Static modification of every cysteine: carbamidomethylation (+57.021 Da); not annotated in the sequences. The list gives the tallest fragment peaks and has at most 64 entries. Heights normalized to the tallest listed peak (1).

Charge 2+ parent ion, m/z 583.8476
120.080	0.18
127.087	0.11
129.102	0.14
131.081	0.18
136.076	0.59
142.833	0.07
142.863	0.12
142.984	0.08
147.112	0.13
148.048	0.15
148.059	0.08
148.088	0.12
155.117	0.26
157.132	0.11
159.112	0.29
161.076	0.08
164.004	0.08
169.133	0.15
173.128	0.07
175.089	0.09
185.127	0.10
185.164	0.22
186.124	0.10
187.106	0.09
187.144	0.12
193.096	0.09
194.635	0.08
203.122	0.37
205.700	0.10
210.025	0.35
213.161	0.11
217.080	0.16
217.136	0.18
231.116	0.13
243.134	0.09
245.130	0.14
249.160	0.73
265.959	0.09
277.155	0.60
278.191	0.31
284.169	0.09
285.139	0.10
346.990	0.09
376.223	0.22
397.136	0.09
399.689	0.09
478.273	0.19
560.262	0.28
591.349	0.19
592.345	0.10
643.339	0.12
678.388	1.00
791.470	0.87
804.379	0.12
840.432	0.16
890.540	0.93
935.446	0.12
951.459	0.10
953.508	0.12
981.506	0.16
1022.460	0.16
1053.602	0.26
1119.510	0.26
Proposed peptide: IYVISLAEPR(+6.02)
Match probability: 0.99
Elemental formula: C48[13C]6H89N13O15; Error: +0.4 ppm; Bonds covered: 6 of 9; Source protein: Aspartate--tRNA ligase, cytoplasmic (DARS1, P14868); Residues: 142-151; Protein's organism: Homo sapiens
What each peak is:
120.080	0.18 unknown
127.087	0.11 unknown
129.102	0.14 unknown
131.081	0.18 unknown
136.076	0.59 imm Y
142.833	0.07 unknown
142.863	0.12 unknown
142.984	0.08 unknown
147.112	0.13 unknown
148.048	0.15 unknown
148.059	0.08 unknown
148.088	0.12 unknown
155.117	0.26 unknown
157.132	0.11 internal-LA-CO
159.112	0.29 unknown
161.076	0.08 unknown
164.004	0.08 unknown
169.133	0.15 unknown
173.128	0.07 unknown
175.089	0.09 unknown
185.127	0.10 internal-LA
185.164	0.22 internal-VI-CO
186.124	0.10 unknown
187.106	0.09 unknown
187.144	0.12 unknown
193.096	0.09 unknown
194.635	0.08 unknown
203.122	0.37 unknown
205.700	0.10 unknown
210.025	0.35 unknown
213.161	0.11 internal-VI
217.080	0.16 unknown
217.136	0.18 unknown
231.116	0.13 unknown
243.134	0.09 unknown
245.130	0.14 unknown
249.160	0.73 a2
265.959	0.09 unknown
277.155	0.60 b2
278.191	0.31 y2
284.169	0.09 unknown
285.139	0.10 unknown
346.990	0.09 unknown
376.223	0.22 b3
397.136	0.09 unknown
399.689	0.09 unknown
478.273	0.19 y4
560.262	0.28 unknown
591.349	0.19 unknown
592.345	0.10 unknown
643.339	0.12 unknown
678.388	1.00 y6
791.470	0.87 y7
804.379	0.12 unknown
840.432	0.16 unknown
890.540	0.93 y8
935.446	0.12 unknown
951.459	0.10 unknown
953.508	0.12 unknown
981.506	0.16 unknown
1022.460	0.16 unknown
1053.602	0.26 y9
1119.510	0.26 unknown

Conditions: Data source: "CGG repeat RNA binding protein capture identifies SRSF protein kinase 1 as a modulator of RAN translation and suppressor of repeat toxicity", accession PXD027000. The sample under study is from Homo sapiens. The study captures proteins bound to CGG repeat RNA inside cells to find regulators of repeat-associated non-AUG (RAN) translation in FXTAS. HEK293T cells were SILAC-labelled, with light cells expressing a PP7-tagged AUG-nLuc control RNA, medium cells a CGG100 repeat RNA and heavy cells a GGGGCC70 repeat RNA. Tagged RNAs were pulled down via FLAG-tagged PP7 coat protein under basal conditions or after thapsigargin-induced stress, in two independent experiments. Conditions of this sample: strain: HEK293T; material: cells; extract: FLAG pull-down of PP7-tagged RNA. Digestion protease: trypsin. Acquisition details: instrument Orbitrap Fusion, fragmentation HCD.